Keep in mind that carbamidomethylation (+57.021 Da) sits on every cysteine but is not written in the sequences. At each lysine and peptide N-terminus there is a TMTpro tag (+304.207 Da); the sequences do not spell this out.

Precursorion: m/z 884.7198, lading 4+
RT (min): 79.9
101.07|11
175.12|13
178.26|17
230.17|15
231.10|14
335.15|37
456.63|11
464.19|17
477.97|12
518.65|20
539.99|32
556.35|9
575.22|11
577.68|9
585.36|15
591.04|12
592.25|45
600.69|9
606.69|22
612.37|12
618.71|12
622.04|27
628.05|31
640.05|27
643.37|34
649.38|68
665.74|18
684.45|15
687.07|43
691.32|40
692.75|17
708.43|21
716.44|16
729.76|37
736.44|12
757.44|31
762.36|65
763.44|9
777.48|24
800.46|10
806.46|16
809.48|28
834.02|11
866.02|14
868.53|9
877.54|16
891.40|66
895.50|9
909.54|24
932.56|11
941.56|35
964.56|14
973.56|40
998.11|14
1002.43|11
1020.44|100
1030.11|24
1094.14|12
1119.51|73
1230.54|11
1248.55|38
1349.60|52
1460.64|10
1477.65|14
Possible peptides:
- KKM[Oxidation]DADLSQLQTEVEEAVQECR [confident, 99%]
Theoretical neutral mass: 3534.8480 Da; Precursor error: +0.6 ppm; Protein: Myosin-7 (Myh7, Q91Z83); Location: 1728-1749; Species: Mus musculus; Neutral mass: 3534.850 Da; Order not shown by the fragments: K1-D4, A5-D6
Peak labels: immonium Q (101.07), y1 (175.12), internal-TE (231.10), y2 (335.15), y3 (464.19), b4³⁺ (477.97), b6³⁺ (539.99), y4-NH3 (575.22), b7³⁺ (577.68), y4 (592.25), b8³⁺ (606.69), b9³⁺ (649.38), b10³⁺ (687.07), y5 (691.32), b4²⁺ (716.44), b11³⁺ (729.76), y6 (762.36), b12³⁺ (763.44), b13³⁺ (806.46), b6²⁺ (809.48), b7²⁺ (866.02), y7 (891.40), b8²⁺ (909.54), b9-H2O²⁺ (964.56), b9²⁺ (973.56), y8-H2O (1002.43), y8 (1020.44), b10²⁺ (1030.11), b11²⁺ (1094.14), y9 (1119.51), y10-H2O (1230.54), y10 (1248.55), y11 (1349.60), y12-NH3 (1460.64), y12 (1477.65)

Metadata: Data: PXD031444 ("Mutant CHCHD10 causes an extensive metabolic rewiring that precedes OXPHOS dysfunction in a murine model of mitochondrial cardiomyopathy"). The sample derives from Mus musculus. Experimental condition: material: heart. Proteolytic enzyme: trypsin. The peptide ions were fragmented by HCD; the mass spectrometer was Orbitrap Fusion Lumos.